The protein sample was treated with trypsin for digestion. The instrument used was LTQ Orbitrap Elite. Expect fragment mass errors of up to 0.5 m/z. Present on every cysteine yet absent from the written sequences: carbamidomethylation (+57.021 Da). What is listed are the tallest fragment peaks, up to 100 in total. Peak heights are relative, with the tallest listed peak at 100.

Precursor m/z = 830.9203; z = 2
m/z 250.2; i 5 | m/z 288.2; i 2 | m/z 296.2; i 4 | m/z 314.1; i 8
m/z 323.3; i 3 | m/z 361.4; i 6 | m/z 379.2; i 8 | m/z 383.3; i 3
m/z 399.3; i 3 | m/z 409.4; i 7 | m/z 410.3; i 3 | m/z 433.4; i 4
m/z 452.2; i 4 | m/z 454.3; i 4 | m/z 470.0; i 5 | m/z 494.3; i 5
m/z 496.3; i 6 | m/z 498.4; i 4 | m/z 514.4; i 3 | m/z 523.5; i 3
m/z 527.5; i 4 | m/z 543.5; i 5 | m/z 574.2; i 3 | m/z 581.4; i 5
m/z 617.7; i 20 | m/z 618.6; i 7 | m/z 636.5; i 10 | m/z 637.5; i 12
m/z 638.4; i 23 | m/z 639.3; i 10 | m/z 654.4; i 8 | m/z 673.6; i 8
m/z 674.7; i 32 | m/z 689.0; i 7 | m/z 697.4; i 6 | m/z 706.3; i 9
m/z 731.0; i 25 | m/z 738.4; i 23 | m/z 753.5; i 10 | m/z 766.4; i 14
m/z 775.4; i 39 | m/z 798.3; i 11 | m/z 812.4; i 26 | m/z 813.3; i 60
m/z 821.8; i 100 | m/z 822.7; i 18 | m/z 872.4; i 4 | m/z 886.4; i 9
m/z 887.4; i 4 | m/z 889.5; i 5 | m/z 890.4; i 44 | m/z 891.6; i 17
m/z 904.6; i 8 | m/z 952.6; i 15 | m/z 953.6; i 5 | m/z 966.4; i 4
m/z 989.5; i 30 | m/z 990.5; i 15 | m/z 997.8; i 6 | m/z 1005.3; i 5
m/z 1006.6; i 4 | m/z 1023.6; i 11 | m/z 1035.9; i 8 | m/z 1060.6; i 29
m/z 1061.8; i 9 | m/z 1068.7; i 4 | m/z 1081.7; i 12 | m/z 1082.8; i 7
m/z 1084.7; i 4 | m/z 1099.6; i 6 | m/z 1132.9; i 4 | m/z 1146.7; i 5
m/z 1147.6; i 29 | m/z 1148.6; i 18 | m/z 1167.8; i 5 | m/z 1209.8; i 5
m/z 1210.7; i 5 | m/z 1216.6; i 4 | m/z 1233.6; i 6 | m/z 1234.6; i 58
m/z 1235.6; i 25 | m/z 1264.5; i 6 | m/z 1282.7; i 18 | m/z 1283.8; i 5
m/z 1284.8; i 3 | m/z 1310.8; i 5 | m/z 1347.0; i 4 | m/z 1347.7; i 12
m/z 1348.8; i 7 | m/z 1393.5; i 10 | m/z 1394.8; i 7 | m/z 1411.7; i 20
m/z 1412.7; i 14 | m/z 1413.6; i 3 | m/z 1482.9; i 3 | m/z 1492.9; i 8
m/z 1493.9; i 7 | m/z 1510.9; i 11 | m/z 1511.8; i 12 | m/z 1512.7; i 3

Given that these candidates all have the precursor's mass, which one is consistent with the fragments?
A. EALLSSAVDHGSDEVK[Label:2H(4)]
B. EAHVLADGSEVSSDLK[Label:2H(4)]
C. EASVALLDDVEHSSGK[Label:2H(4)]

The answer is A, EALLSSAVDHGSDEVK[Label:2H(4)].

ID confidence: almost certain, 99%
Ions assigned: 250.2 y2+; 379.2 y3+; 494.3 y4+; 581.4 y5+; 638.4 y6+; 775.4 y7+; 890.4 y8+; 989.5 y9+; 1060.6 y10+; 1147.6 y11+; 1234.6 y12+; 617.7 y12++; 1347.7 y13+; 674.7 y13++; 731.0 y14++; 766.4 y15++; 314.1 b3+; 514.4 b5+; 886.4 b9+; 1023.6 b10+; 1282.7 b13+; 1411.7 b14+; 706.3 b14++; 872.4 y8-H2O+; 1216.6 y12-H2O+; 296.2 b3-H2O+; 409.4 b4-H2O+; 496.3 b5-H2O+; 654.4 b7-H2O+; 1264.5 b13-H2O+; 399.3 a4+; 821.8 parent-H2O++; 639.3 y6+ iso1; 887.4 b9+ iso1; 891.6 y8+ iso1; 990.5 y9+ iso1; 1148.6 y11+ iso1; 1235.6 y12+ iso1; 1283.8 b13+ iso1; 1348.8 y13+ iso1; 1412.7 b14+ iso1